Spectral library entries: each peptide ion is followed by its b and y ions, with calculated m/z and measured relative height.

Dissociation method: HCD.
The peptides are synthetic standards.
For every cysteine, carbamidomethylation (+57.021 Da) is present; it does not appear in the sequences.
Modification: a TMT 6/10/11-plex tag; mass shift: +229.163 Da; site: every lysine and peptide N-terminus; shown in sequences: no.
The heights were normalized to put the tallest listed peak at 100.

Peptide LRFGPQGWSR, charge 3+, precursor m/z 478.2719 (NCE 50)
175.119 100 y1
250.181 28 b2^2
262.151 26 y2
343.254 71 b1
352.226 19 b4^2
400.753 10 b5^2
448.230 9 y3
464.782 9 b6^2
493.293 3 b7^2
505.252 38 y4
633.310 14 y5
646.424 1 b3
703.445 1 b4
730.363 10 y6
787.385 14 y7
928.557 3 b6
934.453 9 y8

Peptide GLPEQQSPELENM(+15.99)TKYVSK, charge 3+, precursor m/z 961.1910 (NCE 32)
287.192 23 b1
376.276 58 y1
400.276 100 b2
463.308 25 y2
541.852 24 y5^2
562.376 12 y3
592.376 11 y6^2
626.371 19 b4
722.915 13 y8^2
725.440 23 y4
754.430 12 b5
843.979 8 y10^2
882.488 24 b6
908.500 7 y11^2
969.520 24 b7
1000.542 9 y13^2
1079.067 6 b15^2
1128.601 10 y15^2
1160.598 7 b16^2
1195.616 8 b9
1210.133 33 b17^2
1241.649 19 y17^2
1437.742 7 b11

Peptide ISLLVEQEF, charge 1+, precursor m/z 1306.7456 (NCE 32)
166.086 1 y1
343.254 19 b1
423.187 1 y3
430.286 26 b2
543.370 58 b3
656.454 100 b4
755.523 65 b5
884.565 53 b6
1012.624 28 b7
1141.667 28 b8

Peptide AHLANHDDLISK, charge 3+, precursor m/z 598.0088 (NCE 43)
219.637 6 b2^2
276.179 11 b3^2
301.207 42 b1
311.697 8 b4^2
368.719 9 b5^2
376.276 32 y1
437.248 13 b6^2
438.266 100 b2
463.308 99 y2
494.762 21 b7^2
551.350 46 b3
552.275 41 b8^2
576.392 37 y3
608.817 1 b9^2
622.387 30 b4
689.476 15 y4
736.430 33 b5
804.503 11 y5
919.530 8 y6
1103.543 1 b8

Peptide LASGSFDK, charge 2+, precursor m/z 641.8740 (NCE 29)
343.254 39 b1
376.276 100 y1
414.291 26 b2
491.303 5 y2
501.323 14 b3
558.345 5 b4
638.371 3 y3
645.377 5 b5
725.403 4 y4
782.425 17 y5
792.445 4 b6
869.457 36 y6
907.472 69 b7
940.494 45 y7

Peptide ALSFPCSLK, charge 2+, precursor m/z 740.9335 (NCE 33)
301.207 66 b1
368.715 1 y4^2
376.276 48 y1
414.291 55 b2
417.241 10 y5^2
489.360 12 y2
490.775 3 y6^2
501.323 68 b3
576.392 15 y3
648.392 62 b4
736.422 9 y4
745.445 2 b5
833.475 100 y5
905.475 4 b6
980.544 16 y6
992.507 6 b7
1067.576 21 y7
1105.591 5 b8
1180.660 11 y8

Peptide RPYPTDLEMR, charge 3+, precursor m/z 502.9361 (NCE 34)
175.119 22 y1
193.639 6 b1^2
242.166 1 b2^2
306.159 72 y2
323.697 7 b3^2
372.224 4 b4^2
386.271 4 b1
422.748 4 b5^2
431.210 8 y7^2
435.202 6 y3
480.261 100 b6^2
536.803 20 b7^2
548.286 30 y4
601.324 89 b8^2
646.387 1 b3
663.313 13 y5
666.845 8 b9^2
764.361 12 y6
861.413 16 y7
959.515 3 b6
1072.599 1 b7
1121.530 4 y9
1201.641 2 b8

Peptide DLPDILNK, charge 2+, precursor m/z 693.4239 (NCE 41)
345.197 100 b1
376.276 17 y1
458.281 25 b2
490.319 20 y2
555.334 2 b3
603.403 13 y3
670.361 43 b4
716.487 12 y4
783.445 8 b5
831.514 3 y5
896.529 4 b6
928.567 12 y6
1010.572 2 b7
1041.651 3 y7

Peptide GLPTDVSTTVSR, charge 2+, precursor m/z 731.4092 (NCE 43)
175.119 36 y1
262.151 10 y2
287.192 100 b1
361.219 9 y3
400.276 63 b2
462.267 7 y4
497.328 2 b3
563.315 4 y5
598.376 8 b4
650.347 7 y6
713.403 75 b5
749.415 73 y7
812.472 11 b6
864.442 6 y8
899.504 6 b7
965.490 3 y9
1000.551 3 b8
1062.543 22 y10
1101.599 2 b9
1175.627 2 y11